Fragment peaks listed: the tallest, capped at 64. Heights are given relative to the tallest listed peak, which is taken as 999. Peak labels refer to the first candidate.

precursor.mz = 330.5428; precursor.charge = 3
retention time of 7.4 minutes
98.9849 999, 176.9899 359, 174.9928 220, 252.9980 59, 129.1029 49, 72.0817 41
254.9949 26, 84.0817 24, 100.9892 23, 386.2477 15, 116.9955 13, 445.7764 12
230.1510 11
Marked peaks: 72.0817 (imm. V); 84.0817 (imm. K-NH3); 386.2477 (b7(2+))
What it could be: {"RLSGKTKTV": "35%", "KTKTSPKLS": "25%", "KTREKKSL": "5%"}

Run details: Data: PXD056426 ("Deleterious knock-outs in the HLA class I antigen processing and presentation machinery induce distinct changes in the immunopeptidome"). The sample material stems from Homo sapiens. Conditions of this sample: strain: HAP1; material: cultured cells; extract: HLA class I immunopeptides (W6/32 immunoprecipitation). These peptides were analyzed without prior protease digestion. Mass spectrometer Q Exactive HF, fragmentation HCD.